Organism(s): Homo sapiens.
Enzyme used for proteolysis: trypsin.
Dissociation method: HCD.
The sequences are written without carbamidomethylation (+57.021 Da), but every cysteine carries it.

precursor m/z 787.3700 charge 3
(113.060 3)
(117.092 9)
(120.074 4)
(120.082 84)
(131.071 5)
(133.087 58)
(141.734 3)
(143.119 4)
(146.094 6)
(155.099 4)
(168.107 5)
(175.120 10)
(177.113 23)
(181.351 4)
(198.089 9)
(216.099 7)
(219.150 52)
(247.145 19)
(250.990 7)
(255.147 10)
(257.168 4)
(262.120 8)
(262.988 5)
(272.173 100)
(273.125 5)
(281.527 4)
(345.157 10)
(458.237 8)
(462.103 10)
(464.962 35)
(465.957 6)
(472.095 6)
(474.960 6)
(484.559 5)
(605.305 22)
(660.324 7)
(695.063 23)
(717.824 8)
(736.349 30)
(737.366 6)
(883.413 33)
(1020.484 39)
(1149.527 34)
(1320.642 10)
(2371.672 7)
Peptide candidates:
#1 VFNTMGLYDGIEHFMFGEPR, probability 99%
Modifications: none; Error: +4.9 ppm; Neutral mass: 2359.088 Da; Stretches of unproven order: V1-F2, N3-Y8, G10-I11, G17-E18
Matched peaks:
175.120: y1 +R
272.173: y2 +P
458.237: y4 +GE
605.305: y5 +F
736.349: y6 +M
883.413: y7 +F
1020.484: y8 +H
1149.527: y9 +E
660.324: y11^2 +GI
717.824: y12^2 +D
247.145: b2 +VF
255.147: y2-NH3
219.150: a2
198.089: int(NT-H2O)
216.099: int(NT)
262.120: int(FN)
120.082: F immonium